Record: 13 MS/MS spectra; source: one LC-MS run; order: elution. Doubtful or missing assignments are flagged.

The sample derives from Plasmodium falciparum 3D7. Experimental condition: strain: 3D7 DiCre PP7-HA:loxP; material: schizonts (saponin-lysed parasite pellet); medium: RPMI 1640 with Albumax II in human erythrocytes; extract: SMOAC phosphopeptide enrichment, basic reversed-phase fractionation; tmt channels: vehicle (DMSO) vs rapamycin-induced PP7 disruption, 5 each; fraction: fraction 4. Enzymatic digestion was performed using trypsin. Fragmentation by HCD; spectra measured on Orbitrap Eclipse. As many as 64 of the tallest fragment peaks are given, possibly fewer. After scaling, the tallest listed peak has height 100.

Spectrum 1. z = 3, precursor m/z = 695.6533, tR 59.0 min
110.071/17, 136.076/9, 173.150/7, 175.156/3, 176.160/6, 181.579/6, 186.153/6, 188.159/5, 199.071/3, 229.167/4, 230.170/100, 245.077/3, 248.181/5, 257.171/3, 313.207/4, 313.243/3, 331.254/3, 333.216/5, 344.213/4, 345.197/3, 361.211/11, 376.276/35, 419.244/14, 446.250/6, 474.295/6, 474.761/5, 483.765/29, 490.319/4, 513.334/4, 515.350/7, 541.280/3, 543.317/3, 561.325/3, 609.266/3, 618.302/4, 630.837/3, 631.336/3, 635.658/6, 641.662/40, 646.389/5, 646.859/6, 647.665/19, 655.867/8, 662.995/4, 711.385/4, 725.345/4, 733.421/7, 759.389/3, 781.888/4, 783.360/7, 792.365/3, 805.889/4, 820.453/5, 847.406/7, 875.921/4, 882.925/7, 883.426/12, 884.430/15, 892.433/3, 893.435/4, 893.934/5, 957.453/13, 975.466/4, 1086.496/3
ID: (+229.16)-MLSES(+79.97)M(+15.99)DESSMRK(+229.16)
Match confidence: 0.85
Runners-up: (+229.16)-MLS(+79.97)ESM(+15.99)DESSMRK(+229.16) (0.15)
The doubt is over which residue is modified.
Monoisotopic mass: 2083.9395 Da | Mass error: -0.7 ppm
Identified fragments (first sequence): 230.17 = whole tag | 376.28 = y1+ | 483.77 = y6++ | 419.24 = y5++ | 361.21 = b1+ | 515.35 = y2-NH3+ | 733.42 = y4-NH3+ | 474.30 = b2+ | 333.22 = a1+ | 646.39 = y3-NH3+ | 474.76 = y6-H2O++ | 820.45 = y5-NH3+ | 663.00 = p-H3PO4+++ | 543.32 = b3-H2O+ | 561.33 = b3+ | 541.28 = y7++ | 759.39 = b5-H3PO4+

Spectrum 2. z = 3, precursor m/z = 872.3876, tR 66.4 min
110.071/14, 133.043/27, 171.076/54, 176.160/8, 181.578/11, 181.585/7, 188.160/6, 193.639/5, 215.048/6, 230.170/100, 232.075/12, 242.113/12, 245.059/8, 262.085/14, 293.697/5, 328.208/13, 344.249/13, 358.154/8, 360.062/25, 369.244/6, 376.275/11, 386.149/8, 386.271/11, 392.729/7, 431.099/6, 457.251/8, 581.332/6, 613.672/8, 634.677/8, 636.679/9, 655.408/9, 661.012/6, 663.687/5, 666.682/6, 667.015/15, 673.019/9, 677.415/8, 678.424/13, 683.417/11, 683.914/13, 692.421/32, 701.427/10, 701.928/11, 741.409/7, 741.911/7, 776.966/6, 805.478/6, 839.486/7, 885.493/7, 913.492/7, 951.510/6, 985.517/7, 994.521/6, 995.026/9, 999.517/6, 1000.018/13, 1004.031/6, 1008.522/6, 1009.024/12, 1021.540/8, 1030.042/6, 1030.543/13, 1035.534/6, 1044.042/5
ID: (+229.16)-RLSS(+79.97)EEIK(+229.16)PAGC(+57.02)C(+57.02)SAAC(+57.02)T(+79.97)
Match confidence: 0.85
Runners-up: (+229.16)-RLSS(+79.97)EEIK(+229.16)PAGC(+57.02)C(+57.02)S(+79.97)AAC(+57.02)T (0.10)
The doubt is over which residue is modified.
Monoisotopic mass: 2614.1398 Da | Mass error: +0.5 ppm
Identified fragments (first sequence): 230.17 = whole tag | 692.42 = b8-H3PO4++ | 133.04 = imm(C(cam)) | 360.06 = y2+ | 262.09 = y2-H3PO4+ | 328.21 = b4-H3PO4++ | 1009.02 = b14-H3PO4++ M+1 | 386.27 = b1+ | 655.41 = b4-H3PO4+ | 457.25 = b6-H3PO4++ | 386.15 = PAGC(+57.02) internal | 741.91 = b8++ M+1 | 741.41 = b8++ | 392.73 = b5-H3PO4++ | 913.49 = b6-H3PO4+ | 431.10 = y3+ | 1008.52 = b14-H3PO4++ | 193.64 = b1++ | 293.70 = b3++ | 1044.04 = b15-H3PO4++

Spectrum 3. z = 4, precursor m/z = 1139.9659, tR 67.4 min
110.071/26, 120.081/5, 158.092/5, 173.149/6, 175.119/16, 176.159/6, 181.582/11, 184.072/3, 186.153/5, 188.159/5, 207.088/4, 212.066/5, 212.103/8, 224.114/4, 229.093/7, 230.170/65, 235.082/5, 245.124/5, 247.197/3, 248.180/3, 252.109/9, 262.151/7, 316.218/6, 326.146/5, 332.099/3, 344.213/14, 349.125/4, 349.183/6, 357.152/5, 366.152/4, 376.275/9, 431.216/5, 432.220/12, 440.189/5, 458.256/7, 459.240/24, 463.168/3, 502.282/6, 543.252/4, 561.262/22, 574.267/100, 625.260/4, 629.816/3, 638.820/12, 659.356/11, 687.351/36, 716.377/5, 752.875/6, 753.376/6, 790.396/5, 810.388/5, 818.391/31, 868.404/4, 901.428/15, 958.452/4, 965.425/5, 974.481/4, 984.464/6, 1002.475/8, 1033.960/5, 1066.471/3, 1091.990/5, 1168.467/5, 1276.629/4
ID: (+229.16)-NDDIMM(+15.99)TPNNNHNNNTEDFS(+79.97)DDDLDEK(+229.16)NDEM(+15.99)SSR
Match confidence: 0.50
Runners-up: (+229.16)-NDDIMM(+15.99)TPNNNHNNNT(+79.97)EDFSDDDLDEK(+229.16)NDEM(+15.99)SSR (0.30); (+229.16)-NDDIMM(+15.99)T(+79.97)PNNNHNNNTEDFSDDDLDEK(+229.16)NDEM(+15.99)SSR (0.10)
The doubt is over which residue is modified.
Identified fragments (first sequence): 574.27 = b3+ | 230.17 = whole tag | 687.35 = b4+ | 818.39 = b5+ | 110.07 = imm(H) | 459.24 = b2+ | 561.26 = y5-CH4SO+ | 175.12 = y1+ | 901.43 = b6-CH4SO+ | 344.21 = b1+ | 432.22 = y4-CH4SO+ | 659.36 = a4+ | 252.11 = NH internal | 212.10 = PN internal | 1002.48 = b7-CH4SO+ | 262.15 = y2+ | 229.09 = NN internal | 349.18 = y3+ | 316.22 = a1+ | 790.40 = a5+ | 440.19 = PNNN internal | 716.38 = DEK(+229.16)N internal | 120.08 = imm(F) | 245.12 = y2-NH3+ | 965.43 = b6+ | 158.09 = y1-NH3+ | 326.15 = PNN internal | 366.15 = NNH internal | 224.11 = NH-CO internal | 1276.63 = y9-CH4SO+ | 625.26 = y5+ | 1066.47 = b7+

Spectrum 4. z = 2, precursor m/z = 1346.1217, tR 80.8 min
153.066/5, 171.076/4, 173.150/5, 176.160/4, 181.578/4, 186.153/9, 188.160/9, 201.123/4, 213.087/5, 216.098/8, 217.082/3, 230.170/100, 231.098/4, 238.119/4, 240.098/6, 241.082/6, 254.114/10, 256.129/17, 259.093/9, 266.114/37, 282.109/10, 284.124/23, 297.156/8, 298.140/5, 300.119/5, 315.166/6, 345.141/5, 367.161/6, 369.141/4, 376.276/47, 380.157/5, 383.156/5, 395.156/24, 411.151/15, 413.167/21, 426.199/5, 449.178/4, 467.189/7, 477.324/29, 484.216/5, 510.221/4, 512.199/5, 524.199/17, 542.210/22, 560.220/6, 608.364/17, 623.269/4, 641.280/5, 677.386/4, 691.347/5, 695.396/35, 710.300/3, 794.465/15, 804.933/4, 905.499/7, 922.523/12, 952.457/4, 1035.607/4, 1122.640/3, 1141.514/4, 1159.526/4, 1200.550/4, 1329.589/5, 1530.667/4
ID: (+42.01)-ASTEEVSQERS(+79.97)ENSIQVSMTK(+229.16)
Match confidence: 0.45
Runners-up: (+42.01)-AST(+79.97)EEVSQERSENSIQVSMTK(+229.16) (0.20); (+42.01)-ASTEEVS(+79.97)QERSENSIQVSMTK(+229.16) (0.15); (+42.01)-AS(+79.97)TEEVSQERSENSIQVSMTK(+229.16) (0.10)
The doubt is over which residue is modified.
Identified fragments (first sequence): 230.17 = whole tag | 376.28 = y1+ | 695.40 = y4+ | 477.32 = y2+ | 284.12 = b3-H2O+ | 542.21 = b5-H2O+ | 413.17 = b4-H2O+ | 608.36 = y3+ | 794.47 = y5+ | 922.52 = y6+ | 297.16 = VSQ-H2O internal | 905.50 = y6-NH3+ | 315.17 = VSQ internal | 560.22 = b5+ | 345.14 = SQE internal | 641.28 = b6-H2O+ | 1035.61 = y7+ | 677.39 = y4-H2O+ | 1141.51 = b10-H2O+ | 1159.53 = b10+ | 1122.64 = y8+

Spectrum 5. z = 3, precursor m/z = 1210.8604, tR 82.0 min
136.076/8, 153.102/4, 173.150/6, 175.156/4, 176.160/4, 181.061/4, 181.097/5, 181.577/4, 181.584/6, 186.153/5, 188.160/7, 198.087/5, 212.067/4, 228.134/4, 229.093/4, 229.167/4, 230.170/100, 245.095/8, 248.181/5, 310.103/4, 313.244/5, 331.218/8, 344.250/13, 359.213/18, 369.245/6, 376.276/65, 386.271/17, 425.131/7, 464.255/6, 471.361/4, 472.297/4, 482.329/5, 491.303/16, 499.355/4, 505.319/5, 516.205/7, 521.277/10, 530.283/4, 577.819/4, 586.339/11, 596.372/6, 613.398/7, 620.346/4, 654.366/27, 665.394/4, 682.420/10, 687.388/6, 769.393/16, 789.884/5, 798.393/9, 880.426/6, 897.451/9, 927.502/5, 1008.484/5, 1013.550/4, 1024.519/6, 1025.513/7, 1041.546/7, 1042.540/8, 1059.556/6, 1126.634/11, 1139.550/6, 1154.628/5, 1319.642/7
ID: (+229.16)-RINS(+79.97)MNNLQS(+79.97)EDLNNDPM(+15.99)NQQDYDK(+229.16)
Match confidence: 0.99
Monoisotopic mass: 3629.5571 Da | Mass error: +0.6 ppm
Identified fragments: 230.17 = whole tag | 376.28 = y1+ | 654.37 = y3+ | 386.27 = b1+ | 769.39 = y4+ | 491.30 = y2+ | 682.42 = b4-H3PO4+ | 521.28 = b7-H3PO4++ | 897.45 = y5+ | 136.08 = imm(Y) | 1042.54 = b7-H3PO4+ M+1 | 245.10 = PM(+15.99) internal | 613.40 = b3+ | 1319.64 = y9-CH4SO+ | 1041.55 = b7-H3PO4+ | 1025.51 = y6+ | 880.43 = y5-NH3+ | 464.26 = b6-H3PO4++ | 596.37 = b3-NH3+ | 1139.55 = y7+ | 1008.48 = y6-NH3+ | 927.50 = b6-H3PO4+ | 1154.63 = b8-H3PO4+ | 482.33 = b2-NH3+ | 229.09 = NN internal | 228.13 = IN internal | 577.82 = b8-H3PO4++ | 471.36 = a2+ | 499.36 = b2+

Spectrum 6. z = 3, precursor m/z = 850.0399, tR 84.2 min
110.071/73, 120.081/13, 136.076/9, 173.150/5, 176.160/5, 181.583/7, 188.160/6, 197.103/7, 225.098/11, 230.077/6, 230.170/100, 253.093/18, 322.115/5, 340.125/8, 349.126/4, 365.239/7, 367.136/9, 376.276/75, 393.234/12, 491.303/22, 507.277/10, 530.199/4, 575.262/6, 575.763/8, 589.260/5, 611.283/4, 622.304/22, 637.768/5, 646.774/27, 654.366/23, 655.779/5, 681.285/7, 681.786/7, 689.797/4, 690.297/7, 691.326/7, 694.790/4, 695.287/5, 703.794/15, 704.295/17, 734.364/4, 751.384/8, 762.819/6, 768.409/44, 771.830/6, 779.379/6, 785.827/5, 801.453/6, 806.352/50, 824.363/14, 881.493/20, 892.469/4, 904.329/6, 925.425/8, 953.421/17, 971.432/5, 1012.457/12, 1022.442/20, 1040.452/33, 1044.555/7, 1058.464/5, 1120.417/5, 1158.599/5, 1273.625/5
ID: (+229.16)-YNDS(+79.97)DFSHDNYINYDK(+229.16)
Match confidence: 0.80
Runners-up: (+229.16)-YNDSDFS(+79.97)HDNYINYDK(+229.16) (0.15)
The doubt is over which residue is modified.
Identified fragments (first sequence): 230.17 = whole tag | 376.28 = y1+ | 110.07 = imm(H) | 806.35 = b5-H3PO4+ | 768.41 = y4+ | 1040.45 = b7-H3PO4+ | 646.77 = b9-H3PO4++ | 654.37 = y3+ | 491.30 = y2+ | 622.30 = b3+ | 881.49 = y5+ | 253.09 = HD internal | 704.30 = b10-H3PO4++ M+1 | 953.42 = b6-H3PO4+ | 703.79 = b10-H3PO4++ | 120.08 = imm(F) | 393.23 = b1+ | 225.10 = SH internal | 507.28 = b2+ | 136.08 = imm(Y) | 367.14 = HDN internal | 340.13 = SHD internal | 751.38 = y4-NH3+ | 681.29 = y14+++ | 691.33 = b4-H3PO4+ | 197.10 = SH-CO internal | 1044.56 = y6+ | 365.24 = a1+ | 904.33 = b5+ | 230.08 = ND internal | 1120.42 = b7-H2O+ | 322.12 = SHD-H2O internal | 1158.60 = y7+ | 589.26 = b8-H3PO4++ | 1273.63 = y8+ | 530.20 = HDNY internal

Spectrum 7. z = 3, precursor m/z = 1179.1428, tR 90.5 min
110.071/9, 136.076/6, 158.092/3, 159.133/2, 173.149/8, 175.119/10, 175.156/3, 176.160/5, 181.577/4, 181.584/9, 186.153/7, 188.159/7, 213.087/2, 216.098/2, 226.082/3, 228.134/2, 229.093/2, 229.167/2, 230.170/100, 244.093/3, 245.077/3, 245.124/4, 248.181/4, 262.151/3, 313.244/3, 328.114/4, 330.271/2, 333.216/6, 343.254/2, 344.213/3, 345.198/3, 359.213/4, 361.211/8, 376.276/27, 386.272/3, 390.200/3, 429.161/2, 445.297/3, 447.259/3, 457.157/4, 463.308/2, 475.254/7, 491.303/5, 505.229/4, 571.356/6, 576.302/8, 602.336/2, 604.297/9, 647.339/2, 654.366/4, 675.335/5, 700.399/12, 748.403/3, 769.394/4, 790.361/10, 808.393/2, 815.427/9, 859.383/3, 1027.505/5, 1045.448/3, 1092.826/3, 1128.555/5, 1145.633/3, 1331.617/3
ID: (+229.16)-MNEADS(+79.97)ADSDDEK(+229.16)DSDT(+79.97)PDDELM(+15.99)ISR
Match confidence: 0.45
Runners-up: (+229.16)-MNEADS(+79.97)ADSDDEK(+229.16)DS(+79.97)DTPDDELM(+15.99)ISR (0.15); (+229.16)-MNEADS(+79.97)ADS(+79.97)DDEK(+229.16)DSDTPDDELM(+15.99)ISR (0.15); (+229.16)-MNEADSADSDDEK(+229.16)DS(+79.97)DT(+79.97)PDDELM(+15.99)ISR (0.05)
The doubt is over which residue is modified.
Identified fragments (first sequence): 230.17 = whole tag | 700.40 = y6-CH4SO+ | 790.36 = b5+ | 175.12 = y1+ | 815.43 = y7-CH4SO+ | 604.30 = b3+ | 361.21 = b1+ | 576.30 = a3+ | 475.25 = b2+ | 333.22 = a1+ | 571.36 = y5-CH4SO+ | 1027.51 = y9-CH4SO+ | 675.34 = b4+ | 328.11 = PDD internal | 245.12 = y2-NH3+ | 457.16 = PDDE internal | 1045.45 = b8-H3PO4+ | 262.15 = y2+ | 447.26 = a2+ | 859.38 = b6-H3PO4+ | 158.09 = y1-NH3+ | 647.34 = a4+ | 602.34 = DEK(+229.16) internal

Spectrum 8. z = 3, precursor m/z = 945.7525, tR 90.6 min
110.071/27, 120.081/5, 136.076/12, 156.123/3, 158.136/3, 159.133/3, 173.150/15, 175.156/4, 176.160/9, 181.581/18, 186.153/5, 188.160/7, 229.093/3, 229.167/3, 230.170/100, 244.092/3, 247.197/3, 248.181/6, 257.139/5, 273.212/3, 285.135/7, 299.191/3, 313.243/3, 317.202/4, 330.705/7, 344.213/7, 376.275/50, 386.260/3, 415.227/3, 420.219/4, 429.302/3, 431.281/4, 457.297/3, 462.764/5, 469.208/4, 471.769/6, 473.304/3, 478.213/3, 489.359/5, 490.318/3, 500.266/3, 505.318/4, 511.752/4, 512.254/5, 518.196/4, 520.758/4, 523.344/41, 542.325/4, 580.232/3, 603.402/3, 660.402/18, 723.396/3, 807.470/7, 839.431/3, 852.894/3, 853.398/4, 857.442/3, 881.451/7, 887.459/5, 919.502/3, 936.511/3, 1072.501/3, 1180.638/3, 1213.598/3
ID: (+229.16)-SRS(+79.97)SNNIY(+79.97)TNEEDEFHFK(+229.16)
Match confidence: 0.35
Runners-up: (+229.16)-SRS(+79.97)S(+79.97)NNIYTNEEDEFHFK(+229.16) (0.25); (+229.16)-SRS(+79.97)SNNIYT(+79.97)NEEDEFHFK(+229.16) (0.15); (+229.16)-SRSS(+79.97)NNIY(+79.97)TNEEDEFHFK(+229.16) (0.15)
The doubt is over which residue is modified.
Identified fragments (first sequence): 230.17 = whole tag | 376.28 = y1+ | 523.34 = y2+ | 110.07 = imm(H) | 660.40 = y3+ | 136.08 = imm(Y) | 807.47 = y4+ | 330.71 = y3++ | 120.08 = imm(F) | 317.20 = b1+ | 469.21 = b6-H2O++ | 542.33 = b3-H3PO4+ | 478.21 = b6++ | 473.30 = b2+ | 936.51 = y5+ | 857.44 = b6-H3PO4+

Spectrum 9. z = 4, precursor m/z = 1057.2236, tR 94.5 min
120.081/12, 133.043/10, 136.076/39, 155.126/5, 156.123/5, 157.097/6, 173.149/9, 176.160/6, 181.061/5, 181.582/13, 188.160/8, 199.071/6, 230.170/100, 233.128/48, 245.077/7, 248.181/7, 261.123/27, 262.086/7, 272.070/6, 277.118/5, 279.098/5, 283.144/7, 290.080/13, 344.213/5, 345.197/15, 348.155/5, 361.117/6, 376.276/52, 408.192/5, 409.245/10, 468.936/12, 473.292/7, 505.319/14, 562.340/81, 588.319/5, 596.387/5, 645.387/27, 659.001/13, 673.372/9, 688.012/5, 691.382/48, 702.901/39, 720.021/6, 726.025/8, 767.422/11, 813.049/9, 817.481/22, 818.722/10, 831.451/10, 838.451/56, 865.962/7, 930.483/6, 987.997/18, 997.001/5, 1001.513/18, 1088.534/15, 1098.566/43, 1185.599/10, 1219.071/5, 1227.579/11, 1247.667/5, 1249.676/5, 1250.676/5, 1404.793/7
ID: (+229.16)-DK(+229.16)DK(+229.16)DDEQS(+79.97)EDSNYDEC(+57.02)EASPYFEGEK(+229.16)
Match confidence: 0.95
Monoisotopic mass: 4224.8654 Da | Mass error: -0.0 ppm
Identified fragments: 230.17 = whole tag | 562.34 = y3+ | 838.45 = y5+ | 376.28 = y1+ | 233.13 = PY-CO internal | 691.38 = y4+ | 1098.57 = y7+ | 702.90 = b6++ | 136.08 = imm(Y) | 261.12 = PY internal | 645.39 = b5++ | 817.48 = b3+ | 988.00 = b11-H3PO4++ | 1001.51 = y6+ | 1088.53 = b13-H3PO4++ | 345.20 = b1+ | 505.32 = y2+ | 290.08 = EC(+57.02) internal | 120.08 = imm(F) | 468.94 = b6+++ | 767.42 = b7++ | 1227.58 = b15-H3PO4++ | 409.25 = b3++ | 1185.60 = y8+ | 133.04 = imm(C(cam)) | 831.45 = b8++ | 673.37 = y4-H2O+ | 865.96 = b9-H3PO4++ | 1404.79 = b6+ | 262.09 = EC(+57.02)-CO internal | 473.29 = K(+229.16)D internal | 245.08 = DE internal | 272.07 = EC(+57.02)-H2O internal | 930.48 = b10-H3PO4++ | 361.12 = C(+57.02)EA internal | 408.19 = PYF internal | 588.32 = DK(+229.16)D internal | 348.16 = SPY internal | 279.10 = YD internal | 277.12 = FE internal

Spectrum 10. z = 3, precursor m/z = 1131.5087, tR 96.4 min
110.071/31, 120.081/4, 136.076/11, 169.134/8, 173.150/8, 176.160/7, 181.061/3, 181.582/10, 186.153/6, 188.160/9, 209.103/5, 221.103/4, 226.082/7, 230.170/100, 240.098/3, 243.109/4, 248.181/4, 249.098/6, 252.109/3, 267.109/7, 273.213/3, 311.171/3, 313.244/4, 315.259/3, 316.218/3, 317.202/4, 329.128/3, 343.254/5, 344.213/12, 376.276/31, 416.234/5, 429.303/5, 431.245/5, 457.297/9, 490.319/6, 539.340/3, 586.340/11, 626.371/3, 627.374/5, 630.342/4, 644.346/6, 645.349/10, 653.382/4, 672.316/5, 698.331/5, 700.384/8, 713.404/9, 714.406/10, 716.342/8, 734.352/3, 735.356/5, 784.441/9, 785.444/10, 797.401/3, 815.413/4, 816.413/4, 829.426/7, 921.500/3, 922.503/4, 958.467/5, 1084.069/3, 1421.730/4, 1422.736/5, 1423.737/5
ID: (+229.16)-SNTSDVLS(+79.97)S(+79.97)EPVNQGFYEQHASSYK(+229.16)
Match confidence: 0.20
Runners-up: (+229.16)-SNTSDVLS(+79.97)SEPVNQGFY(+79.97)EQHASSYK(+229.16) (0.20); (+229.16)-SNTSDVLSS(+79.97)EPVNQGFY(+79.97)EQHASSYK(+229.16) (0.10); (+229.16)-SNTS(+79.97)DVLSS(+79.97)EPVNQGFYEQHASSYK(+229.16) (0.10)
The doubt is over which residue is modified.
Identified fragments (first sequence): 230.17 = whole tag | 376.28 = y1+ | 110.07 = imm(H) | 136.08 = imm(Y) | 713.40 = y4+ | 784.44 = y5+ | 716.34 = b5-H2O+ | 431.25 = b2+ | 317.20 = b1+ | 120.08 = imm(F) | 815.41 = b6-H2O+ | 734.35 = b5+ | 539.34 = y2+ | 311.17 = PVN internal | 626.37 = y3+ | 921.50 = y6+

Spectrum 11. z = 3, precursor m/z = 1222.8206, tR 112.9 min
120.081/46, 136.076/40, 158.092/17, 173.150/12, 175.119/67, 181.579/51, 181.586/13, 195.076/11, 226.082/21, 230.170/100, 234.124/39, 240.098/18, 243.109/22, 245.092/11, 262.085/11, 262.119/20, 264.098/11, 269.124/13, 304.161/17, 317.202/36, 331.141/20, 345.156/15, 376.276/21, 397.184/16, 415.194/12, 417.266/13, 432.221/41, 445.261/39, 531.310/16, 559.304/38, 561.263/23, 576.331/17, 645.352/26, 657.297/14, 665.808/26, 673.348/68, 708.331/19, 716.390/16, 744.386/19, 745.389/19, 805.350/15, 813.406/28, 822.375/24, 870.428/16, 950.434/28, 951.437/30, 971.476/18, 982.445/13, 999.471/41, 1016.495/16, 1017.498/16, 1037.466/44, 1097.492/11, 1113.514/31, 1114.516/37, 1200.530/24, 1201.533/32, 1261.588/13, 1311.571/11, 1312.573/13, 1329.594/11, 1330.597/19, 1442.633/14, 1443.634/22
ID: (+229.16)-SQNNAS(+79.97)GENFS(+79.97)QM(+15.99)NFYNQYSGANFEQER
Match confidence: 0.70
Runners-up: (+229.16)-SQNNAS(+79.97)GENFSQM(+15.99)NFY(+79.97)NQYSGANFEQER (0.30)
The doubt is over which residue is modified.
Identified fragments (first sequence): 230.17 = whole tag | 673.35 = b4+ | 175.12 = y1+ | 120.08 = imm(F) | 1037.47 = y9+ | 999.47 = b8-H3PO4+ | 432.22 = y3+ | 136.08 = imm(Y) | 445.26 = b2+ | 234.12 = NF-CO internal | 559.30 = b3+ | 1114.52 = b9-H3PO4+ M+1 | 317.20 = b1+ | 1201.53 = y10+ M+1 | 1113.51 = b9-H3PO4+ | 951.44 = y8+ M+1 | 813.41 = b6-H3PO4+ | 950.43 = y8+ | 645.35 = a4+ | 1200.53 = y10+ | 822.38 = y6+ | 561.26 = y4+ | 243.11 = QN internal | 1443.63 = y12+ M+1 | 262.12 = NF internal | 744.39 = b5+ | 708.33 = y5+ | 304.16 = y2+ | 158.09 = y1-NH3+ | 870.43 = b7-H3PO4+ | 716.39 = a5+ | 531.31 = a3+ | 805.35 = y6-NH3+ | 1442.63 = y12+ | 1312.57 = y11-NH3+ M+1 | 417.27 = a2+ | 415.19 = y3-NH3+ | 262.09 = M(+15.99)N internal | 1311.57 = y11-NH3+

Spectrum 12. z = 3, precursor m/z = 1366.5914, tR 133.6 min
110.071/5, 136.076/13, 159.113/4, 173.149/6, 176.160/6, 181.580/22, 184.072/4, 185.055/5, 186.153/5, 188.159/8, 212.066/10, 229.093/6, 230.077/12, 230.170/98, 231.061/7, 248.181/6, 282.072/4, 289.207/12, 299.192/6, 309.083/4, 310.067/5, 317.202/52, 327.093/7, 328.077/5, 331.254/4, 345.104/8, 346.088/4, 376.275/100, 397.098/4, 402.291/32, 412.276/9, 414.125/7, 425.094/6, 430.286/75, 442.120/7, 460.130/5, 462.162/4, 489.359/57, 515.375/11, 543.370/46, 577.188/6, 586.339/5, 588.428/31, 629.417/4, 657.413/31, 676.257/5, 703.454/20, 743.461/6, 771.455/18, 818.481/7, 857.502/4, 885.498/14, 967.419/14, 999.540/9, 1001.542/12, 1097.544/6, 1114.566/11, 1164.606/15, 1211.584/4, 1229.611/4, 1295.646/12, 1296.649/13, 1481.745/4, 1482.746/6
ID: (+229.16)-SIINNNNDNNNEDDDDNDMLSVMYS(+79.97)NDDVIK(+229.16)
Match confidence: 0.99
Monoisotopic mass: 4096.7557 Da | Mass error: -0.8 ppm
Identified fragments: 376.28 = y1+ | 230.17 = whole tag | 430.29 = b2+ | 489.36 = y2+ | 317.20 = b1+ | 543.37 = b3+ | 402.29 = a2+ | 588.43 = y3+ | 657.41 = b4+ | 703.45 = y4+ | 771.46 = b5+ | 1164.61 = y8-H3PO4+ | 885.50 = b6+ | 136.08 = imm(Y) | 1296.65 = y9-H3PO4+ M+1 | 1295.65 = y9-H3PO4+ | 1001.54 = y7-H3PO4+ | 289.21 = a1+ | 230.08 = ND internal | 515.38 = a3+ | 1114.57 = b8+ | 412.28 = b2-H2O+ | 999.54 = b7+ | 345.10 = DDN internal | 818.48 = y5+ | 231.06 = DD internal | 743.46 = a5+ | 1482.75 = y11-H3PO4+ M+1 | 1097.54 = b8-NH3+ | 229.09 = NN internal | 460.13 = DDDN internal | 857.50 = a6+ | 629.42 = a4+ | 1211.58 = b9-NH3+ | 346.09 = DDD internal | 1481.75 = y11-H3PO4+

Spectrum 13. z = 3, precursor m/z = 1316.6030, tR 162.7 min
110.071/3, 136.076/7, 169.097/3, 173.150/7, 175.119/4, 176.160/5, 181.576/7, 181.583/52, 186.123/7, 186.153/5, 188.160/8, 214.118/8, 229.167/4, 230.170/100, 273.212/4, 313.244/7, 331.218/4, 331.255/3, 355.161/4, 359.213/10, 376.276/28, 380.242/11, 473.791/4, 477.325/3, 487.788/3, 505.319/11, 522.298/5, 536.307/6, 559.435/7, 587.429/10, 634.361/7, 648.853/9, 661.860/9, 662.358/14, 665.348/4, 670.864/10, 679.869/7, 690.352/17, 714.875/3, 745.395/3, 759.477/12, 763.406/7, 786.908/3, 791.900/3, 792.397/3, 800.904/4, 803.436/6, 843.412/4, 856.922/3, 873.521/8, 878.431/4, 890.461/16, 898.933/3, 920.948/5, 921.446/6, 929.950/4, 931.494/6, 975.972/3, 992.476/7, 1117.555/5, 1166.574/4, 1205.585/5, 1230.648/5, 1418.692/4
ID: (+229.16)-K(+229.16)GDNTS(+79.97)LSDMEEEY(+79.97)VNVNVNVNDEEEK(+229.16)
Match confidence: 0.55
Runners-up: (+229.16)-K(+229.16)GDNTS(+79.97)LS(+79.97)DMEEEYVNVNVNVNDEEEK(+229.16) (0.20); (+229.16)-K(+229.16)GDNT(+79.97)SLSDMEEEY(+79.97)VNVNVNVNDEEEK(+229.16) (0.05); (+229.16)-K(+229.16)GDNTSLS(+79.97)DMEEEY(+79.97)VNVNVNVNDEEEK(+229.16) (0.05)
The doubt is over which residue is modified.
Identified fragments (first sequence): 230.17 = whole tag | 376.28 = y1+ | 759.48 = b3+ | 380.24 = b3++ | 505.32 = y2+ | 587.43 = b1+ | 873.52 = b4+ | 559.44 = a1+ | 679.87 = b9-H3PO4++ | 992.48 = y6+ | 763.41 = y4+ | 634.36 = y3+ | 136.08 = imm(Y) | 522.30 = b6-H3PO4++ | 1205.59 = y8+ | 878.43 = y5+ | 1418.69 = y10+ | 745.40 = y4-H2O+ | 487.79 = b5++